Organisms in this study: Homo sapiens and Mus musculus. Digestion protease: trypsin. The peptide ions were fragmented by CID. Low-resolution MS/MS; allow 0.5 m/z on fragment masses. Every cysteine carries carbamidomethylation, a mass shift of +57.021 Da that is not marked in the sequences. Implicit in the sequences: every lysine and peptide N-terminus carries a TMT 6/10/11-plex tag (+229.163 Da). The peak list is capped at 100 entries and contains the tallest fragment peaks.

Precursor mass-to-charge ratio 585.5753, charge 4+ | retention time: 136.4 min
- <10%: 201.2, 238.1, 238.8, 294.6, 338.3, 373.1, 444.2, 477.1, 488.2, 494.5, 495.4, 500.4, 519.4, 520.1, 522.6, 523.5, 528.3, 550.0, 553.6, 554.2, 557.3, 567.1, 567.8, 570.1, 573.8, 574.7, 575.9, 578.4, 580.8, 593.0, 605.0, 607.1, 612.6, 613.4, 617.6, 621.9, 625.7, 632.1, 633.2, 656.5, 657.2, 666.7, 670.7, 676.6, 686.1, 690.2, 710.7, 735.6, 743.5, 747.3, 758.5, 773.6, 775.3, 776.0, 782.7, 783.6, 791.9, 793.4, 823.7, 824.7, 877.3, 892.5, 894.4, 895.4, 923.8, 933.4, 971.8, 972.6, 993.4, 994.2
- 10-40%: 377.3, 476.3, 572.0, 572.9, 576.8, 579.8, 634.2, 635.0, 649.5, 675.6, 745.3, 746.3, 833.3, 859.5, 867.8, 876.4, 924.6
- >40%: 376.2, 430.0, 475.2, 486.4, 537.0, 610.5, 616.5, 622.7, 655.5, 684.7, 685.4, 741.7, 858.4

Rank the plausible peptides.
EASDIILTDDNFTSIVK, 0.99

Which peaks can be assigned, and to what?
ion	m/z
y1	376.2
y2	475.2
y8++	576.8
y9++	634.2
y10++	685.4
y11++	741.7
b2	430.0
b5	745.3
b6	858.4
b8++	537.0
b13++	833.3
b14++	876.4
y4 or y10-H2O++	675.6
b14-H2O++ or b14-NH3++	867.8
y1 isotope	377.3
y2 isotope	476.3
b6 isotope	859.5

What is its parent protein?
Plasma membrane calcium-transporting ATPase 3 (ATP2B3, Q16720, Homo sapiens), residues 821 to 837; the same sequence is also encoded elsewhere (other genes: 5).